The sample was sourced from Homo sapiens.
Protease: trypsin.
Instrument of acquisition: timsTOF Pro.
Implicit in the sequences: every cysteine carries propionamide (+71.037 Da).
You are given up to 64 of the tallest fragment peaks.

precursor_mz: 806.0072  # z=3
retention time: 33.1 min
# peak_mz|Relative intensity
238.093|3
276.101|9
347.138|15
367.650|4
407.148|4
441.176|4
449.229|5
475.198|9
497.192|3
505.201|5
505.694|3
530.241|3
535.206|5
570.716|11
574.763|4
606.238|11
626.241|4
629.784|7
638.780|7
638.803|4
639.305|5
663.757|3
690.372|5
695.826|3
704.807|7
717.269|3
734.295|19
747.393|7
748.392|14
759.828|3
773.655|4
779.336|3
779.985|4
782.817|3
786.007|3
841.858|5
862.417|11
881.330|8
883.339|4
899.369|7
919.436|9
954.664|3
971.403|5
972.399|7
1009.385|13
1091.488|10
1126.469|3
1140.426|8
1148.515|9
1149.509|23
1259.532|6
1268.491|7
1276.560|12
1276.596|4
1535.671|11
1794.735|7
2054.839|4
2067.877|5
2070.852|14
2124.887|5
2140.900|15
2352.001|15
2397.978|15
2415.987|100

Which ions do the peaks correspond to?
precursor+ = 2415.987 | b6+ = 734.295 | b3+ = 347.138 | y21+ = 2140.900 | b8+ = 1009.385 | y14+ = 1276.560 | y9+ = 862.417 | b5+ = 606.238 | y16+ = 1535.671 | y12+ = 1091.488 | b4+ = 475.198 | y10+ = 919.436 | y13+ = 1148.515 | b2+ = 276.101 | b9+ = 1140.426 | b7+ = 881.330 | b10+ = 1268.491 | y14-H2O++ = 629.784 | y14++ = 638.780 | y8+ = 747.393 | y14-NH3+ = 1259.532 | y4+ = 449.229 | y7+ = 690.372 | y17++ = 841.858 | y19++ = 971.403 | y13++ = 574.763 | y16-NH3++ = 759.828 | y22-NH3++ = 1126.469 | b6-NH3+ = 717.269

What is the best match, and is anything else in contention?
1. M(ox)QAQMQM(ox)QMQGGDGDGGALGHHV, probability 99%

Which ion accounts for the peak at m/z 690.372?
m/z 690.372 is y7+: the last 7 residues (GALGHHV), charge 1+.

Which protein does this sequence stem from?
Septin-2 (SEPTIN2, Q15019), residues 339 to 361.

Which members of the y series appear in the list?
y4, y7, y8, y9, y10, y12, y13, y14, y16, y17, y19 and y21.